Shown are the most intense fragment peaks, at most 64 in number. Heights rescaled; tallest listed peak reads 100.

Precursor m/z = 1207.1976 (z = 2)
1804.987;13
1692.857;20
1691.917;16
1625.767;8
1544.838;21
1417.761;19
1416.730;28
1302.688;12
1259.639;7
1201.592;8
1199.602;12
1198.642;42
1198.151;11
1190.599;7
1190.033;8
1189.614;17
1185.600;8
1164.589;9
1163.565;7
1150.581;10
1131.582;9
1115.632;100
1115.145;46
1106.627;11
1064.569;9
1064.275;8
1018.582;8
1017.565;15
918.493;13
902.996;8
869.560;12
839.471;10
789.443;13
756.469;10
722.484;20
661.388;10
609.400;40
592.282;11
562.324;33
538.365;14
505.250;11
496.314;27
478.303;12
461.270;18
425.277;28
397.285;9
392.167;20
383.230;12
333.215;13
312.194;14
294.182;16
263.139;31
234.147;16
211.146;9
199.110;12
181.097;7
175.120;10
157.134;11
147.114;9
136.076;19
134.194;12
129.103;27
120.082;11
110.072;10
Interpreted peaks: 1115.15 [y21(2+)], 609.40 [b6], 562.32 [y6], 425.28 [internal-IPTL], 1416.73 [y14], 496.31 [b5], 129.10 [y1-H2O], 1544.84 [y15], 722.48 [b7], 461.27 [y5], 234.15 [y2], 294.18 [internal-IPT-H2O], 1691.92 [y16], 1017.57 [y10], 312.19 [internal-IPT], 538.37 [internal-PTLIL], 918.49 [y9], 789.44 [y8], 1804.99 [y17], 333.22 [y3], 383.23 [b4], 869.56 [b8], 478.30 [b5-H2O], 1302.69 [y13], 199.11 [internal-PT], 120.08 [immonium F], 157.13 [a2], 1106.63 [y21-NH3(2+)], 661.39 [y7], 147.11 [y1], 211.15 [internal-IP], 903.00 [y17(2+)], 181.10 [internal-PT-H2O]
Assignment: AIPTLILFKNGEVVEQVTGAVSK
Confidence: high, 99%
Modifications: none; Elemental formula: C110H185N27O33; Bond coverage: 17 of 22; Source protein: Thioredoxin (trx, Q72B01); Taxon: Nitratidesulfovibrio vulgaris; Observed mass: 2412.381 Da; Order taken from the database: A1-I2, P3-T4, G11-V13, G19-A20

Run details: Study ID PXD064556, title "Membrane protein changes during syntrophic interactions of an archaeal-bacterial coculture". The study's record names Nitratidesulfovibrio vulgaris str. Hildenborough and Methanococcus maripaludis S2. Sample details: material: whole cells; medium: CCMA medium, anaerobic, 37 °C; time: stationary phase. Protease for the digest: trypsin. Spectra from Orbitrap Exploris 480, fragmentation method HCD.